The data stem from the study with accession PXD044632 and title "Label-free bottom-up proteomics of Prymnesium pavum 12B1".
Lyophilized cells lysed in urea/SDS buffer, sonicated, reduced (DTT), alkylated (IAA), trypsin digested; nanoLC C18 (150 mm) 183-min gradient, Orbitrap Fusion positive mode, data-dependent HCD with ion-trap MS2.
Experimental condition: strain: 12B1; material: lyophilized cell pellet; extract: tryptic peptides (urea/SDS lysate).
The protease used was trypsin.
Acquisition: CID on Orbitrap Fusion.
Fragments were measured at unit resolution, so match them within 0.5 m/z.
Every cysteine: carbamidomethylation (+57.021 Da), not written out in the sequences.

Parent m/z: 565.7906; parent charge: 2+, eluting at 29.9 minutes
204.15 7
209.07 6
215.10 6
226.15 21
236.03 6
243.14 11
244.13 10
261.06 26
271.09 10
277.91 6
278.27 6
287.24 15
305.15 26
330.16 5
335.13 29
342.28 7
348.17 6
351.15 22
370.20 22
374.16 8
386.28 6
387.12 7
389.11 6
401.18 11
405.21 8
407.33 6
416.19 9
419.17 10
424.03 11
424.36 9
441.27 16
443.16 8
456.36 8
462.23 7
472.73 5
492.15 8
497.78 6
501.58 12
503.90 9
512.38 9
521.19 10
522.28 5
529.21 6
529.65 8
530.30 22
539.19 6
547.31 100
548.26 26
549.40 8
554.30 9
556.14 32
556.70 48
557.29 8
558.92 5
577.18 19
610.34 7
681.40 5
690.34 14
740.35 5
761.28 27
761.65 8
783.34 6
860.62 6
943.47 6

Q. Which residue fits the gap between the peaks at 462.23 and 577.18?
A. The gap equals 114.95 and corresponds to aspartate (D), which has a residue mass of 115.03.

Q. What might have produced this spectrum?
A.
* AGAAVALDGGGSGK (very strong, 99%)

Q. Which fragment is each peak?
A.
* 204.15 = y2
* 243.14 = a4
* 271.09 = b4
* 330.16 = y4-H2O
* 342.28 = a5
* 348.17 = y4
* 370.20 = b5
* 387.12 = y5-H2O
* 405.21 = y5
* 441.27 = b6
* 462.23 = y6
* 530.30 = y13++
* 554.30 = b7
* 556.70 = parent-H2O++
* 577.18 = y7
* 690.34 = y8
* 761.28 = y9
* 783.34 = b10

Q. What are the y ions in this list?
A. y2, y4, y5, y6, y7, y8, y9 and y13.

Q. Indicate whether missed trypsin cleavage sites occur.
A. Missed cleavages: none.

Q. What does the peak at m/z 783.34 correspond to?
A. The signal at m/z 783.34 is annotated b10: the first 10 residues (AGAAVALDGG), charge 1+.